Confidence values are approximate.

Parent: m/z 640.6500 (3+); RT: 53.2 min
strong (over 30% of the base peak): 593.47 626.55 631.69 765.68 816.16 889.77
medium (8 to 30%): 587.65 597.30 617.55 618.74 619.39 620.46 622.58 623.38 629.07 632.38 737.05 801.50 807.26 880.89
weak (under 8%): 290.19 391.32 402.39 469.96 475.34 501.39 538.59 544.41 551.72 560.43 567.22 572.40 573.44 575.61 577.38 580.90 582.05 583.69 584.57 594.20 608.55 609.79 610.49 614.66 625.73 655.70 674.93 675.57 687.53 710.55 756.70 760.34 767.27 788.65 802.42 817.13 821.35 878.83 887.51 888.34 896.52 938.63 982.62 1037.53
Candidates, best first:
1) (carb)-VFTGYRSQHNDAVGPTK | fair
Measured neutral mass: 1918.928 Da
Marked peaks: 290.19 b2 | 391.32 b3 | 469.96 y9^2+ | 501.39 y5 | 560.43 b9^2+ | 572.40 y6 | 577.38 y11^2+ | 593.47 y16^3+ | 617.55 b10^2+ | 674.93 b11^2+ | 737.05 y13^2+ | 765.68 y14^2+ | 767.27 b6 | 801.50 y8 | 802.42 y8 isotope | 807.26 y15-H2O^2+ or y15-NH3^2+ | 816.16 y15^2+ | 880.89 y16-NH3^2+ or y16-H2O^2+ | 887.51 b16^2+ | 889.77 y16^2+ | 982.62 b8

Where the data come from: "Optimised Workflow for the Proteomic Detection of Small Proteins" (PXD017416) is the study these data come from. Sample organism: Bacillus subtilis subsp. subtilis str. 168. Recorded for this sample: strain: 168 trp+; material: cells; extract: Lys-C digest; method: LTQ Orbitrap Elite, CID. Spectra were acquired by CID fragmentation. Fragment m/z values are accurate only to about 0.5.